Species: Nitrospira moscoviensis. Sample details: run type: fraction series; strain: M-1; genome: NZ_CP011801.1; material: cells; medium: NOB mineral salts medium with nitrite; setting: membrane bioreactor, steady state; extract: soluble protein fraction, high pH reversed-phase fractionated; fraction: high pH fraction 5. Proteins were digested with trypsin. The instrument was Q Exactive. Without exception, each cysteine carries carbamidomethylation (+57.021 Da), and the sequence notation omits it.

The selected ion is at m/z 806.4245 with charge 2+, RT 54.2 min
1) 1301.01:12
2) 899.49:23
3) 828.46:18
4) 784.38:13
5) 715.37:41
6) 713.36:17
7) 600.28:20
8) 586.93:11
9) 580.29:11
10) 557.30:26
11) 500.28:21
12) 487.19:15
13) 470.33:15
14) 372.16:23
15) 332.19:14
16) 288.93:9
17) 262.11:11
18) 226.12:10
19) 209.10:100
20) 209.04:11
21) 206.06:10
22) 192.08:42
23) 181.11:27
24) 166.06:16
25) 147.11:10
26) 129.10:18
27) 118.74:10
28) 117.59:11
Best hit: AHYDLLAIGTGPAGQK - 0.99
Modifications: none
Formula: C72H114N20O22
Theoretical neutral mass: 1610.8417 Da
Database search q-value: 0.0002
Protein: Soluble pyridine nucleotide transhydrogenase (sthA, A0A0K2G993)
Organism: Nitrospira moscoviensis
Observed mass: 1610.834 Da
Peaks accounted for:
147.11  y1
332.19  y3
500.28  y5
557.30  y6
715.37  y8
828.46  y9
899.49  y10
209.10  b2
372.16  b3
487.19  b4
600.28  b5
713.36  b6
784.38  b7
129.10  y1-H2O
181.11  a2
226.12  internal GPA